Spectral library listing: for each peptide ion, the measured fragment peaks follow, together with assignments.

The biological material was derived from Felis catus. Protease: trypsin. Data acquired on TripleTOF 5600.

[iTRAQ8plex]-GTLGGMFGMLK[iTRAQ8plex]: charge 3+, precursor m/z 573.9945
BEGIN PEAKS
451.3157, int 1000 "y1"
690.4011, int 998 "b5"
690.4261, int 705
564.3981, int 549 "y2"
201.1820, int 509
219.1949, int 476
821.4595, int 429 "b6"
821.4264, int 413
752.4709, int 390 "y4"
1025.5490, int 379 "b8"
463.2868, int 371 "b2"
323.2228, int 369
205.1904, int 352
362.2308, int 350 "b1"
793.4784, int 350
143.1096, int 316
451.3349, int 314
305.2093, int 311
418.2859, int 297
225.1951, int 291
223.2014, int 263
968.5345, int 238 "b7"
159.0901, int 233
203.1862, int 233
633.3920, int 233 "b4"
662.4105, int 233 "a5"
129.1001, int 199
463.2620, int 199
215.1263, int 195
104.0544, int 195 "immonium M"
793.4319, int 194
1025.4955, int 180
175.1234, int 175
445.2734, int 175 "b2-18"
145.0974, int 161
435.2866, int 161 "a2"
548.3633, int 161 "a3"
436.2531, int 161
149.1160, int 155
163.1139, int 146
452.2761, int 142
696.4181, int 141
145.1140, int 136
440.2827, int 136
689.3997, int 136
968.4899, int 136
1025.5795, int 136
899.5336, int 127 "y5"
558.3484, int 122 "b3-18"
238.1115, int 122
346.1968, int 122
864.4888, int 122
1156.5790, int 122 "b9"
576.3553, int 117 "b3"
130.0626, int 117
576.3817, int 117
784.3871, int 117
177.1021, int 113
751.4309, int 103
434.2780, int 102
539.3406, int 102
672.4041, int 98 "b5-18"
343.1621, int 97
362.2536, int 97
END PEAKS
Probability: 99%

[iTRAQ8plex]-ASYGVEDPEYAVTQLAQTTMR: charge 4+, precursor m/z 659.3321
BEGIN PEAKS
136.0748, int 1000 "immonium Y"
683.3520, int 919 "y12-17^2"
463.2788, int 891 "b2"
376.2530, int 846 "b1"
707.3582, int 827 "y6"
683.3839, int 710 "b4"
227.0998, int 575
1026.5121, int 562 "b7"
636.3246, int 539 "y5"
1049.5640, int 538
1049.5342, int 525 "y9"
636.2980, int 500
390.1705, int 485 "internal PEY"
508.2612, int 469 "y4"
376.2343, int 450
765.3766, int 416
820.4173, int 406
175.1180, int 405 "y1"
696.3892, int 394
856.4185, int 378
782.4416, int 370 "b5"
451.3233, int 364
743.3354, int 354
821.4548, int 338
626.3481, int 291 "b3"
322.1900, int 291
445.2591, int 286
445.2788, int 274 "b2-18"
201.1830, int 260
1049.5914, int 252
1113.5446, int 250
1252.5792, int 250 "b9"
159.0920, int 247
1026.4719, int 247
619.2813, int 238 "y5-17"
230.1140, int 235 "internal TQ"
614.2882, int 225
199.1084, int 222
782.4194, int 222
1065.5509, int 221
949.5206, int 212
707.3806, int 209
1008.5001, int 208 "b7-18"
226.1137, int 202
532.2837, int 199
305.2137, int 195 "intact tag"
1219.6562, int 195 "y11"
418.3006, int 195
931.4897, int 189 "y8-17"
139.0888, int 187
254.1510, int 186
687.4172, int 183
560.2689, int 183
650.3719, int 182
550.3073, int 182
682.3718, int 182
213.0833, int 182
306.1576, int 182 "y2"
754.4525, int 182
1252.6265, int 182
1103.5629, int 177
1148.6467, int 173
1031.5377, int 170 "y9-18"
143.1041, int 169
END PEAKS
Probability: 99%

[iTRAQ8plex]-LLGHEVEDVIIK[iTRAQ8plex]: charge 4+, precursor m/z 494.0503
BEGIN PEAKS
451.3138, int 1000 "y1"
588.4046, int 807 "b3"
854.4993, int 655 "b5"
110.0723, int 512 "immonium H"
1197.6270, int 443
725.4645, int 422 "b4"
564.4014, int 408 "y2"
588.3813, int 348
531.3778, int 321 "b2"
201.1843, int 279
418.3048, int 272
418.2901, int 272 "b1"
697.4674, int 258 "a4"
305.2113, int 238 "intact tag"
219.1930, int 175
203.1863, int 161
953.5751, int 154 "b6"
205.1903, int 151
1082.6127, int 149 "b7"
167.0935, int 132
826.4917, int 132
390.3011, int 126 "a1"
324.1295, int 108 "internal GHE"
599.3384, int 105
223.2025, int 104
725.4499, int 103
149.1154, int 91
195.0913, int 87
211.1093, int 83
925.5801, int 83 "a6"
725.4782, int 80
221.2029, int 79
667.2767, int 79
145.1098, int 77
697.4842, int 76
201.1232, int 73
1179.6375, int 73 "b8-18"
437.2187, int 71
267.1129, int 69
1197.6415, int 69 "b8"
139.0879, int 66
143.1124, int 66
183.1124, int 62
610.2523, int 61
780.3681, int 59
304.2238, int 55
323.2223, int 55
440.2789, int 55
229.1208, int 52
826.5059, int 52 "a5"
635.3427, int 50
697.4505, int 49
565.3840, int 48
413.7638, int 46
245.0797, int 45
130.0851, int 45
450.3214, int 45
503.3866, int 45 "a2"
632.2305, int 45
147.1089, int 43
129.1018, int 42
213.1202, int 42
215.1150, int 41
221.1910, int 41
END PEAKS
Probability: 99%